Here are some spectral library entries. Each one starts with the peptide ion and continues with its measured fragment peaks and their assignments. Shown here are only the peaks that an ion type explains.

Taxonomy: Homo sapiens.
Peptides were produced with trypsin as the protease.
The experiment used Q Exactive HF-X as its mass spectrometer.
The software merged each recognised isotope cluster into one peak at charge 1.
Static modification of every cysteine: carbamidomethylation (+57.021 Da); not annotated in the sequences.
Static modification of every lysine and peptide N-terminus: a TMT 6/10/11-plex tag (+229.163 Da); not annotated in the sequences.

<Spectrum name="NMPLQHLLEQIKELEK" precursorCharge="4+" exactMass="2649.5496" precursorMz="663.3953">
<mzs>110.07 1587.97 813.45 1701.06 1474.89 685.39 1345.85 1838.12 230.17 1104.70 572.31 1063.59 1217.79 344.21 376.28 101.07 785.45 657.40 251.15 1456.88 747.45 505.32 618.40 223.16 933.48 2650.56 1328.82 1176.68 447.26 1035.60 1305.72 104.05 339.20 371.19 1948.16 1433.78 1683.05</mzs>
<intensities>100 91 84 49 43 42 22 22 20 19 18 16 14 14 13 13 12 10 10 10 9 9 9 9 9 7 7 7 6 6 6 5 4 3 3 3 3</intensities>
<annotation>"immonium H" "y9" "b5" "y10" "y8" "b4" "y7" "y11" "cleaved tag" "y5" "b3" "b7" "y6" "b1" "y1" "immonium Q" "a5" "a4" "internal HL" "y8-H2O" "y4" "y2" "y3" "internal HL-CO" "b6-NH3" "prec" "y7-NH3" "b8" "a2" "a7" "b9" "immonium M" "internal PLQ" "internal LEQ" "y12-H2O" "b10" "y10-H2O"</annotation>
</Spectrum>
Probability correct: 99%

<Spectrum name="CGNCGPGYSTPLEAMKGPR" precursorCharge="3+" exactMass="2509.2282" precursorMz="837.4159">
<mzs>2510.23 1227.71 778.32 230.17 136.08 888.53 932.39 1415.79 721.30 1328.75 561.26 1017.57 1732.92 175.12 1095.46 1789.95 693.30 390.20 329.19 1283.53 362.21 1067.46 1182.49 1210.68 1578.85 272.17 155.08 1130.66 904.40 2121.04 212.10 447.22 1635.86 871.50 669.43 817.50</mzs>
<intensities>100 66 35 33 22 20 19 16 14 10 9 9 9 9 8 7 6 6 6 6 6 6 5 5 5 5 4 4 4 3 3 3 3 2 2 2</intensities>
<annotation>"prec" "y9" "b5" "cleaved tag" "immonium Y" "y6" "b7" "y11" "b4" "y10" "b3" "y7" "y14" "y1" "b8" "y15" "a4" "b1" "y3" "b10" "a1" "a8" "b9" "y9-NH3" "y12" "y2" "internal GP" "y8" "a7" "y18" "internal GPG" "b2" "y13" "y6-NH3" "y4-NH3" "y5"</annotation>
</Spectrum>
Probability correct: 99%